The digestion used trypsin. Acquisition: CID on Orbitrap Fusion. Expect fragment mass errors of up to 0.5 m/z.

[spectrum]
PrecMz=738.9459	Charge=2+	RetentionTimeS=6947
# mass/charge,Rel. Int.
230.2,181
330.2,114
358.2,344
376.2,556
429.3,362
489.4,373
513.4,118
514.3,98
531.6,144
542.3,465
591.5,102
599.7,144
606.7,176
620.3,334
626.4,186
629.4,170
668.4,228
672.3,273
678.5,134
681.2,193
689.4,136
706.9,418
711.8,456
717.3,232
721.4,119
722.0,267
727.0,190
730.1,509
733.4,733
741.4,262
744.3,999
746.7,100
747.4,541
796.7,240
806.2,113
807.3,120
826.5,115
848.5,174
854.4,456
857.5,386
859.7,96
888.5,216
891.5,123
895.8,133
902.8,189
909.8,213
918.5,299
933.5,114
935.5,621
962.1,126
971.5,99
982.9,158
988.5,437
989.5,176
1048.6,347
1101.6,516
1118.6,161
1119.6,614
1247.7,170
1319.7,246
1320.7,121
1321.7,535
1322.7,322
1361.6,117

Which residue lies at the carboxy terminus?
Lysine, symbol K.

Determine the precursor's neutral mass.
(m/z − 1.00728) × 2 = 1475.877 Da.

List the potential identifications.
1. (+229.16)-QALSDLMIK(+229.16) (99%)

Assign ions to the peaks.
b5 744.3 | y4 733.4 | y6 935.5 | y8 1119.6 | y1 376.2 | b8 1101.6 | prec-H2O²⁺ 730.1 | b3 542.3 | b7 988.5 | b6 857.5 | y2 489.4 | b2 429.3 | y7 1048.6 | b1 358.2 | y3 620.3 | y6-NH3 918.5 | b7 isotope 989.5 | y5 848.5 | b4 629.4 | a1 330.2 | b7-NH3 971.5

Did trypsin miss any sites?
Missed sites: 0.

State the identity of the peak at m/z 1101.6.
m/z 1101.6 is assigned as b8, that is, the first 8 residues (QALSDLMI), charge 1+.

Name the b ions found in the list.
b1, b2, b3, b4, b5, b6, b7 and b8.